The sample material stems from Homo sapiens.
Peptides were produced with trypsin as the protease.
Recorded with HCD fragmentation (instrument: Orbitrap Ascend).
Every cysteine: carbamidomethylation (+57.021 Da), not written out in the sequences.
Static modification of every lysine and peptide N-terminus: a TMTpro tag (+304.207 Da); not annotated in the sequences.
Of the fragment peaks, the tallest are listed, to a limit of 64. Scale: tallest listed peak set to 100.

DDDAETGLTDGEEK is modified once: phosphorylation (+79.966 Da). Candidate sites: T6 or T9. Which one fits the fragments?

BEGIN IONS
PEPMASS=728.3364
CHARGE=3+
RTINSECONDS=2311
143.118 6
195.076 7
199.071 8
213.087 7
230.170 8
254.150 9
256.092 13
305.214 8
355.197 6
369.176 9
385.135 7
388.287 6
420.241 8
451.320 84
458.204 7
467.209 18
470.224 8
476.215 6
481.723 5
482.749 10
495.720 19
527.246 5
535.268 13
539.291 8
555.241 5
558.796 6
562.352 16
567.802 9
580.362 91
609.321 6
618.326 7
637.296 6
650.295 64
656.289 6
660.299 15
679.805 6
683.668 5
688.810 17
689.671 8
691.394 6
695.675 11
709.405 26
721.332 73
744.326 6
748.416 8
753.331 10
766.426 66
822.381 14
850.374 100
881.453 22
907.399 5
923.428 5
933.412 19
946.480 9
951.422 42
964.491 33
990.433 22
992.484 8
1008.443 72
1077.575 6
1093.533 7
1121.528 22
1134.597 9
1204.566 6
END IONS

The modification is located at T9, i.e. DDDAETGLT(ph)DGEEK. For b6 at 951.422, b7 at 1008.443 and b8 at 1121.528, T9 gives a match and placement on T6 gives none.

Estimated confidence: 99%
Interpreted peaks: 305.214 tag ion, 420.241 b1, 451.320 y1, 482.749 y6-H3PO4 2+, 535.268 b2, 539.291 y7-H3PO4 2+, 562.352 y2-H2O, 567.802 y8-H3PO4 2+, 580.362 y2, 618.326 y9-H3PO4 2+, 650.295 b3, 691.394 y3-H2O, 695.675 precursor-H3PO4 3+, 709.405 y3, 721.332 b4, 748.416 y4-H2O, 766.426 y4, 822.381 a5, 850.374 b5, 881.453 y5, 923.428 a6, 933.412 b6-H2O, 951.422 b6, 964.491 y6-H3PO4, 990.433 b7-H2O, 1008.443 b7, 1077.575 y7-H3PO4, 1093.533 a8, 1121.528 b8, 1134.597 y8-H3PO4, 1204.566 b9-H3PO4